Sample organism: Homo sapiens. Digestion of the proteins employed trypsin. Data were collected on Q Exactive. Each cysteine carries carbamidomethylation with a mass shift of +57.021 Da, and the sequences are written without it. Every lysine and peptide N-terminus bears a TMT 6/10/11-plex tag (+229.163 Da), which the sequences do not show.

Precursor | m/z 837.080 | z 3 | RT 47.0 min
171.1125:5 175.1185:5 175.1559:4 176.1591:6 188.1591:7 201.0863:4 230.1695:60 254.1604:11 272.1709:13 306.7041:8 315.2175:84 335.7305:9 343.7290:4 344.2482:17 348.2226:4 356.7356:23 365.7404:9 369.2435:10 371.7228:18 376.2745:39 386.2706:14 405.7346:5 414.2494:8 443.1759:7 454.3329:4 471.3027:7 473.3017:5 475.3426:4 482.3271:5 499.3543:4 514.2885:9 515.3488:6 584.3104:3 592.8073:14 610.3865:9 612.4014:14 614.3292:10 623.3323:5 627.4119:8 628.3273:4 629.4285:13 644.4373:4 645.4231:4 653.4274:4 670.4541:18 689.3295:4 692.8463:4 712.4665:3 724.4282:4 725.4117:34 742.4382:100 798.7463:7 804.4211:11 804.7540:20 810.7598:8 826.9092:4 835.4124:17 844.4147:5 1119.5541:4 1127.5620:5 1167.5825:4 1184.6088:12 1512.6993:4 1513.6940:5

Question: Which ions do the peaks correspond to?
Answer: {"201.0863": "int AE", "230.1695": "cleaved tag", "254.1604": "int PR", "306.7041": "y3-NH3²⁺", "315.2175": "y3²⁺", "356.7356": "y4-H3PO4²⁺", "371.7228": "b4²⁺", "376.2745": "y1", "386.2706": "b1", "414.2494": "y5-H3PO4²⁺", "443.1759": "int DPTE", "482.3271": "b2-NH3", "499.3543": "b2", "514.2885": "y7-H3PO4²⁺", "515.3488": "y2-NH3", "592.8073": "b8²⁺", "610.3865": "b3-NH3", "612.4014": "y3-NH3", "614.3292": "y9-H3PO4²⁺", "627.4119": "b3", "628.3273": "b9²⁺", "629.4285": "y3", "692.8463": "b10²⁺", "712.4665": "y4-H3PO4", "724.4282": "b4-H2O", "725.4117": "b4-NH3", "742.4382": "b4", "804.4211": "precursor-H3PO4³⁺", "804.7540": "precursor-H3PO4³⁺ M+1", "835.4124": "y13-H3PO4²⁺", "1167.5825": "b8-NH3", "1184.6088": "b8"}

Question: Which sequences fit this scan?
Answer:
1) RIQDPTEDAEAEDT[+79.9663]PRK, probability 99%

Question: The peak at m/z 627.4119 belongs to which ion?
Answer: The peak at m/z 627.4119 is assigned to b3, which represents the first 3 residues (RIQ), charge 1+.